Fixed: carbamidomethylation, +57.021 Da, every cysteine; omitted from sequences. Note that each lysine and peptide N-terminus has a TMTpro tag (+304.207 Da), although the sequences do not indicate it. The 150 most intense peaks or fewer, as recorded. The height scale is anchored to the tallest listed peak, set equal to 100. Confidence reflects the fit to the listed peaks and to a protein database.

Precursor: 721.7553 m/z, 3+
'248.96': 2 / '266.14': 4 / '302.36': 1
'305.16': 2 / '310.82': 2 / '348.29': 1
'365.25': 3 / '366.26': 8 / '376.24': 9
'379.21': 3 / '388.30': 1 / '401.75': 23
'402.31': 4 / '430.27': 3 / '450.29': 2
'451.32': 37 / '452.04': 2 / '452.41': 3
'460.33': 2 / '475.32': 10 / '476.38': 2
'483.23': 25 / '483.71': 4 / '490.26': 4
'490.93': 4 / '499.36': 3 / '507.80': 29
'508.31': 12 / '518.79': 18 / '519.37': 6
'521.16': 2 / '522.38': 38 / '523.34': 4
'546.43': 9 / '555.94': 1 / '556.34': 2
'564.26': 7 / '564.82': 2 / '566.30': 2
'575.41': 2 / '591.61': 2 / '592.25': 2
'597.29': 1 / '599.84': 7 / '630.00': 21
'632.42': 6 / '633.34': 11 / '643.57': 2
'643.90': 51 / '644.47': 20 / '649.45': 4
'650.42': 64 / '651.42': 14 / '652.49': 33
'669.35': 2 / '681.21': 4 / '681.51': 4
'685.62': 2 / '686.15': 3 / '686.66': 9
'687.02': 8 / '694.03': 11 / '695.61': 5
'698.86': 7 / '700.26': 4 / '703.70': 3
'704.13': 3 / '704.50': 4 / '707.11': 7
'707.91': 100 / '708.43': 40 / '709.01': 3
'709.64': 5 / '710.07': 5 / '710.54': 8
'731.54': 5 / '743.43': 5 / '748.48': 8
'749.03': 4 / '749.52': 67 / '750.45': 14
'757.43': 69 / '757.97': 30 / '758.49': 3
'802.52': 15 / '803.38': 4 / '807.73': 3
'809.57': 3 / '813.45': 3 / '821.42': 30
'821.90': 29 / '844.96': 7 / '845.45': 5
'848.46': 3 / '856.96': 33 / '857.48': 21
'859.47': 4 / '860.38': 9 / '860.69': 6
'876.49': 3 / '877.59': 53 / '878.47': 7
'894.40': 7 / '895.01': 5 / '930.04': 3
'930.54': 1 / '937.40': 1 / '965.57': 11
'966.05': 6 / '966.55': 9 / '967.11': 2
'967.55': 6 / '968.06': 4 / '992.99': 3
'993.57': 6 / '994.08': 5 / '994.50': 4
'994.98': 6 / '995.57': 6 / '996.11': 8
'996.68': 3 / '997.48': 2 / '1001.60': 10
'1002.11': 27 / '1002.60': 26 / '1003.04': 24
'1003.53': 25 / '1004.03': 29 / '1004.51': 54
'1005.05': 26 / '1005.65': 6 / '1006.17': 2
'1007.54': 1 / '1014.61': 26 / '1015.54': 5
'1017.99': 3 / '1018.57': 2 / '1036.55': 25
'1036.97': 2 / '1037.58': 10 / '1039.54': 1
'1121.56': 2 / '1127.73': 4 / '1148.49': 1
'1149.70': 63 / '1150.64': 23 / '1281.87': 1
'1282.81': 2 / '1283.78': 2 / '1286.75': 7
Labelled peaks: 451.32 [y1 +K], 522.38 [y2 +A], 650.42 [y3 +Q], 749.52 [y4 +V], 877.59 [y5 +Q], 1014.61 [y6 +H], 507.80 [y6 2+], 1127.73 [y7 +L], 599.84 [y8 2+ +A], 681.51 [y9 2+ +Y], 809.57 [y12 2+ +GQA], 844.96 [y13 2+ +A], 376.24 [b1 +A], 475.32 [b2 +V], 546.43 [b3 +A], 802.52 [b6 +GQA], 401.75 [b6 2+], 965.57 [b7 +Y], 483.23 [b7 2+], 1036.55 [b8 +A], 518.79 [b8 2+], 1149.70 [b9 +L], 1286.75 [b10 +H], 643.90 [b10 2+], 707.91 [b11 2+ +Q], 757.43 [b12 2+ +V], 821.42 [b13 2+ +Q], 856.96 [b14 2+ +A], 632.42 [y3-H2O], 633.34 [y3-NH3], 748.48 [b12-H2O 2+], 476.38 [b2 isotope], 523.34 [y2 isotope], 651.42 [y3 isotope], 750.45 [y4 isotope], 803.38 [b6 isotope], 878.47 [y5 isotope], 1015.54 [y6 isotope], 1150.64 [b9 isotope]
Call: AVAGQAYALHQVQAK
Match probability: 0.99
Alternative assignments: -
Chemical formula: C85[13C]14H161N23[15N]4O26 | Theoretical neutral mass: 2162.2457 Da | Error: -0.8 ppm | Backbone bonds with an ion: 12 of 14 | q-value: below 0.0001 | From protein: Neopullulanase / Maltodextrin glucosidase (KY5_2221c, A0A291Q692) | Position in protein: 859-873 | Taxon: Streptomyces formicae | Neutral mass: 2162.244 Da

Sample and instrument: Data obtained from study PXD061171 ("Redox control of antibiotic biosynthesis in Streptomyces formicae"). In terms of species, the sample is from Streptomyces formicae. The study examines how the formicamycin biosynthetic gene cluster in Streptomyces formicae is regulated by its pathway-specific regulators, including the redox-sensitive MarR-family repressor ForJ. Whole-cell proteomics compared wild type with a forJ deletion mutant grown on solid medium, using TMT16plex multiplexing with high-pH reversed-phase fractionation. Experimental condition: material: whole-cell biomass; medium: SFM agar; time: 5 days growth. Proteins were cut into peptides with trypsin. The peptide ions were fragmented by CID; the mass spectrometer was Orbitrap Eclipse. The fragment scans are low resolution (about ±0.5 m/z).